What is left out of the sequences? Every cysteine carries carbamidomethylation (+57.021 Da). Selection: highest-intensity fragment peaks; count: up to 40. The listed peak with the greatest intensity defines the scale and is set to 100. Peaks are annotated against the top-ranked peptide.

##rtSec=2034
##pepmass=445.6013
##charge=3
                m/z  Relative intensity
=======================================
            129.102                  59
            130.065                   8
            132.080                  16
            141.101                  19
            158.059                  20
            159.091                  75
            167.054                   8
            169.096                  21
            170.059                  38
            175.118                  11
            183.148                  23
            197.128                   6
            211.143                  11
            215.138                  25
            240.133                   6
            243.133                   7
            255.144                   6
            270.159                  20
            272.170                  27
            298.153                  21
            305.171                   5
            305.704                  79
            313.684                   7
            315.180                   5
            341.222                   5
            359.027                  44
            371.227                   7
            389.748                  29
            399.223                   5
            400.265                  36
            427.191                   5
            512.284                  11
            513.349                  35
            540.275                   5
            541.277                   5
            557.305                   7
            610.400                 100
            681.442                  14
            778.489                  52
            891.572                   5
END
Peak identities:
175.118	y1 +R
272.170	y2 +P
400.265	y3 +K
513.349	y4 +I
610.400	y5 +P
305.704	y5^2+
681.442	y6 +A
341.222	y6^2+
778.489	y7 +P
389.748	y7^2+
891.572	y8 +L
315.180	b2 +WK
557.305	b4 +EL
255.144	y2-NH3
298.153	b2-NH3
427.191	b3-NH3
540.275	b4-NH3
141.101	internal PA-CO
169.096	internal PA
183.148	internal LP-CO
211.143	internal LP
215.138	internal EL-CO
243.133	internal EL
371.227	internal KEL
159.091	imm(W)
Best hit: WKELPAPIKPR, 99%
Modifications: none
Formula: C64H103N17O14
Error: -3.7 ppm
Share of listed intensity explained: 71%
Backbone bonds with an ion: 9 of 10
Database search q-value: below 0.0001
From protein: Putative Nitrite oxidoreductase, cytochrome c containing membrane subunit (NITMOv2_3640, A0A0K2GHE3)
Taxon: Nitrospira moscoviensis
Neutral mass: 1333.782 Da

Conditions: The sample was obtained from Nitrospira moscoviensis. The peptides result from digestion with trypsin. What were the spectra measured on? Q Exactive.